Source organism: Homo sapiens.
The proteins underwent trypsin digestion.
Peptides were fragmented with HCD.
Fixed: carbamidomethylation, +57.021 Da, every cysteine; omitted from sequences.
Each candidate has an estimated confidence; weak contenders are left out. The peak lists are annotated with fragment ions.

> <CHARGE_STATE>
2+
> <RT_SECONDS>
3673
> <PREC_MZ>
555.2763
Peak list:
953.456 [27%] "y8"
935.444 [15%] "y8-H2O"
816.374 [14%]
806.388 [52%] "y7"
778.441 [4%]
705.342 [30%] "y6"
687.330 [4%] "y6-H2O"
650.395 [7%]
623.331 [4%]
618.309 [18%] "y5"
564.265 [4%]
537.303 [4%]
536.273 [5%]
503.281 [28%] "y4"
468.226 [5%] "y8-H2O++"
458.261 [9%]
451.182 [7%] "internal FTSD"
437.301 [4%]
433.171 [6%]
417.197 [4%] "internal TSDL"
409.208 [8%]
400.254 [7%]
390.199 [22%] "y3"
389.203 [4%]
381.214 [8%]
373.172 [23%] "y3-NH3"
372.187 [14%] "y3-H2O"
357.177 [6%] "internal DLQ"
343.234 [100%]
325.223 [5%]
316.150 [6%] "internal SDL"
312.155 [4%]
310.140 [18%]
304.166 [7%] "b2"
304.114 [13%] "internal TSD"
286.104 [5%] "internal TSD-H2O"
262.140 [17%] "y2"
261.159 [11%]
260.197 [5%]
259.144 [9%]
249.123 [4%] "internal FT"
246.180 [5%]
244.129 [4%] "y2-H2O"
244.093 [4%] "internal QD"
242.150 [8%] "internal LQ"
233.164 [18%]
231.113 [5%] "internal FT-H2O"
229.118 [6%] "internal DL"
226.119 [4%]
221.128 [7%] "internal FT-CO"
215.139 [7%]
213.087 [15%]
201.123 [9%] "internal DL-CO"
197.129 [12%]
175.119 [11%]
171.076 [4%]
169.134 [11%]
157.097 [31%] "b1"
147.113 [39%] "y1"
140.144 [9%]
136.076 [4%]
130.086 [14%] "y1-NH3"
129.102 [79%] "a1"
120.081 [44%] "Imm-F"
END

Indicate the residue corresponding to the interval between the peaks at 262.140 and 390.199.
Gap: 128.059 | Match: glutamine (Q) | Residue mass: 128.059

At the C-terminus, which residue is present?
Lysine (K).

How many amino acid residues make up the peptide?
Residues: 9.

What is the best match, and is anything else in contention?
[Carbamyl]-LFTSDLQDK
P(correct): 99%

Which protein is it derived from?
Nucleoporin Nup37 (NUP37, Q8NFH4), residues 106 to 114.